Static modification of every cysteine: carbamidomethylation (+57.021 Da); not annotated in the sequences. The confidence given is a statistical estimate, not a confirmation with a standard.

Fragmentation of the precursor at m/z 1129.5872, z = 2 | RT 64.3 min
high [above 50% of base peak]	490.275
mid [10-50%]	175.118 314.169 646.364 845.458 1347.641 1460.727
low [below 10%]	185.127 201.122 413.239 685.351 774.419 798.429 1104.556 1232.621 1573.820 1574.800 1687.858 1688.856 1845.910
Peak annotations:
ion	m/z
y1 +R	175.118
y4 +PFA	490.275
y6 +GV	646.364
y7 +Q	774.419
y8 +A	845.458
y10 +CV	1104.556
y11 +Q	1232.621
y12 +D	1347.641
y13 +I	1460.727
y14 +I	1573.820
y15 +N	1687.858
y17 +SA	1845.910
b2 +LA	185.127
b3 +E	314.169
b4 +V	413.239
b7 +SAN	685.351
b8 +I	798.429
y15 M+1	1688.856
Likeliest peptide: LAEVSANIIDQCVAQGVPFAR
Probability: 99%
Alternatives: none
Formula: C98H160N28O31S | Order taken from the database: L1-A2, S5-A6, C12-V13, G16-V17, P18-A20

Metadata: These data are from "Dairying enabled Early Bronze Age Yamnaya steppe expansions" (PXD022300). Sample details: organism: Homo sapiens; material: dental calculus (ancient). Protease: trypsin. The mass spectrometer used for acquisition was Q Exactive HF.